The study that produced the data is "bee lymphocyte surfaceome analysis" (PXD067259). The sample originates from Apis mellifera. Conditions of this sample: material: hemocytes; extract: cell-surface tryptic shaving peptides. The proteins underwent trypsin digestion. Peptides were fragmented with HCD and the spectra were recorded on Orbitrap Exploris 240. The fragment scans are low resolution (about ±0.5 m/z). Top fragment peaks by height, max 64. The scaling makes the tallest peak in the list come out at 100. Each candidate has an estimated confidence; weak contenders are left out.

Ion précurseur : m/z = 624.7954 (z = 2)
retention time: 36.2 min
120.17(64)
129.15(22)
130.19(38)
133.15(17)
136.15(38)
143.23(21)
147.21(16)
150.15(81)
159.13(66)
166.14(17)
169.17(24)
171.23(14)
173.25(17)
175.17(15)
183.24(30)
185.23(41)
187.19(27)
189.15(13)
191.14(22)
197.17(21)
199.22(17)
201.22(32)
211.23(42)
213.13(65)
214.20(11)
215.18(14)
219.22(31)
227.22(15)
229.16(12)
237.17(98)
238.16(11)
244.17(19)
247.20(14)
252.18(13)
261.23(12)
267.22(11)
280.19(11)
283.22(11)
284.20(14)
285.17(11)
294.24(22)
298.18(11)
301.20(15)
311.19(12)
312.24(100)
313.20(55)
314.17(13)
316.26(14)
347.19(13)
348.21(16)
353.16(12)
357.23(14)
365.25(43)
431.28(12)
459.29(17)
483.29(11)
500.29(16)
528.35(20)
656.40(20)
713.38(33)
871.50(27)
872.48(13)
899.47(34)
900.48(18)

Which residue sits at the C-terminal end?
Methionine, written M.

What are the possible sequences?
LNHYGAGWLSM
How sure: almost certain

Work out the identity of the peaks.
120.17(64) [none]
129.15(22) [none]
130.19(38) [none]
133.15(17) [none]
136.15(38) [Y immonium]
143.23(21) [none]
147.21(16) [none]
150.15(81) [y1+]
159.13(66) [W immonium]
166.14(17) [none]
169.17(24) [none]
171.23(14) [none]
173.25(17) [none]
175.17(15) [none]
183.24(30) [none]
185.23(41) [none]
187.19(27) [none]
189.15(13) [none]
191.14(22) [none]
197.17(21) [none]
199.22(17) [none]
201.22(32) [none]
211.23(42) [b2-NH3+]
213.13(65) [none]
214.20(11) [none]
215.18(14) [none]
219.22(31) [none]
227.22(15) [none]
229.16(12) [none]
237.17(98) [y2+]
238.16(11) [none]
244.17(19) [none]
247.20(14) [none]
252.18(13) [none]
261.23(12) [none]
267.22(11) [none]
280.19(11) [none]
283.22(11) [none]
284.20(14) [none]
285.17(11) [none]
294.24(22) [none]
298.18(11) [none]
301.20(15) [none]
311.19(12) [none]
312.24(100) [none]
313.20(55) [none]
314.17(13) [none]
316.26(14) [none]
347.19(13) [b3-H2O+]
348.21(16) [b3-NH3+]
353.16(12) [none]
357.23(14) [none]
365.25(43) [b3+]
431.28(12) [none]
459.29(17) [none]
483.29(11) [none]
500.29(16) [a4+]
528.35(20) [b4+]
656.40(20) [b6+]
713.38(33) [b7+]
871.50(27) [a8+]
872.48(13) [none]
899.47(34) [b8+]
900.48(18) [b8+ 13C]

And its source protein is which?
Peptidyl-prolyl cis-trans isomerase (Ppib, A0A7M6UEA8), residues 116 to 126.

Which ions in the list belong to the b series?
b3, b4, b6, b7 and b8.